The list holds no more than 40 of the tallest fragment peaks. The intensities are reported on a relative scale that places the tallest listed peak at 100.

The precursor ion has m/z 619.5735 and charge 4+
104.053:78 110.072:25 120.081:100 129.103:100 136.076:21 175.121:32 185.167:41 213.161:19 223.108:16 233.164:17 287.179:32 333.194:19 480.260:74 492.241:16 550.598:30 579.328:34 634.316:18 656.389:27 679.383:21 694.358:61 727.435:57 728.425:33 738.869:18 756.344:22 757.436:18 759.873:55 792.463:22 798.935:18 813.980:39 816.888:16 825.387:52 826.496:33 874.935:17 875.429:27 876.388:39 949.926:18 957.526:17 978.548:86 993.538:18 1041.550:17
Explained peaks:
- 175.121: y_1+
- 287.179: y_4++
- 694.358: y_11++
- 759.873: y_12++
- 825.387: y_13++
- 550.598: y_13+++
- 874.935: y_14++
- 656.389: b_6+
- 727.435: b_7+
- 826.496: b_8+
- 957.526: b_9+
- 816.888: y_13-NH3++
- 104.053: Imm-M
- 120.081: Imm-F
- 875.429: y_14++ isotope
Interpretation: AFRPALAVMMEEEAARELRER (confidence 90%)
Mods: none; Formula: C105H175N33O32S2; Precursor mass error: +5.1 ppm; Explained intensity: 45%; Backbone bonds with an ion: 7 of 20; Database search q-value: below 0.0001; Taxon: Acididesulfobacillus acetoxydans; Residues whose order the peaks leave open: A1-L6, E11-E17, L18-E20

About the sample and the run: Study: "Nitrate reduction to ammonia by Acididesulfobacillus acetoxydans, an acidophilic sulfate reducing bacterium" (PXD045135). The specimen is from Acididesulfobacillus acetoxydans. The proteins underwent trypsin digestion. Instrument: Orbitrap Exploris 480; fragmentation: HCD.